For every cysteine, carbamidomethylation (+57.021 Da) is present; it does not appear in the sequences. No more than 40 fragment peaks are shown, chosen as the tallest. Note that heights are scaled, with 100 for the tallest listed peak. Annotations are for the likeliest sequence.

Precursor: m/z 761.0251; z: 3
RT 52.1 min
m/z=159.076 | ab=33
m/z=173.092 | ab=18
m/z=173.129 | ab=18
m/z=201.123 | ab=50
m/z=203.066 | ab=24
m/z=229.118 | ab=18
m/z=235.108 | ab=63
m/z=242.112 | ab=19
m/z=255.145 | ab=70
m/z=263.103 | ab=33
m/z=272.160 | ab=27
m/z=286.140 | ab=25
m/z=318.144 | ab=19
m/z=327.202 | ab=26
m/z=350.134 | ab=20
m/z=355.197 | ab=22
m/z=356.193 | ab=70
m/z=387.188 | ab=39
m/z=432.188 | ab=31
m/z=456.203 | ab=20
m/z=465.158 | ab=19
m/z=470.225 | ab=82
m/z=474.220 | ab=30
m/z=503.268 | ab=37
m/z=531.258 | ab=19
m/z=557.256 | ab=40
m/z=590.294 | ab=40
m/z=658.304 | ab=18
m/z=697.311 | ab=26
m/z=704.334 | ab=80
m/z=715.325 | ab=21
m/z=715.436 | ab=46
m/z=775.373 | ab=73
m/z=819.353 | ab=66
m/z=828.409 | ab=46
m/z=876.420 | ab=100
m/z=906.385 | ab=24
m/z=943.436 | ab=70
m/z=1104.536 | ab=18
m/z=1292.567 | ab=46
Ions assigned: 876.420 is y8+; 470.225 is PSGID internal; 704.334 is y6+; 775.373 is y7+; 255.145 is y2+; 356.193 is y3+; 943.436 is b10+; 235.108 is FS internal; 201.123 is TV internal; 1292.567 is b13+; 828.409 is b9+; 590.294 is y5+; 387.188 is b4+; 159.076 is b2+; 263.103 is DF internal; 474.220 is b5+; 272.160 is b3+; 697.311 is b8-H2O+; 286.140 is GLD internal; 203.066 is DS internal; 355.197 is PSGI internal; 715.325 is b8+; 350.134 is DFS internal; 465.158 is DFSD internal; 242.112 is PSG internal; 229.118 is LD internal; 173.129 is TV-CO internal; 1104.536 is y10+; 658.304 is b7+; 173.092 is TA internal
Call: TGLDSPSGIDFSDITANSFTVH - confident, 99%
Theoretical neutral mass: 2280.0546 Da
Mass error: -0.5 ppm
Share of listed intensity explained: 79%
Cleavages seen: 16 of 21
Specificity: one end was not made by the enzyme

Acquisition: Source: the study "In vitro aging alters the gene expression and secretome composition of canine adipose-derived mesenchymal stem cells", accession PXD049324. organism=Canis lupus familiaris. 48 h serum-free DMEM conditioned medium; TCA/deoxycholate precipitation, DTT/IAA, trypsin digestion; EASY-nLC 1200 C18 2 h gradient; Q Exactive Plus DDA top-12. Sample details: strain: adipose-derived mesenchymal stem cells; material: secretome (conditioned culture medium); health: healthy donor; medium: serum-free DMEM low glucose, 48 h; extract: TCA/deoxycholate protein precipitation, trypsin digest. The sample was digested using trypsin. Data were collected on Q Exactive Plus.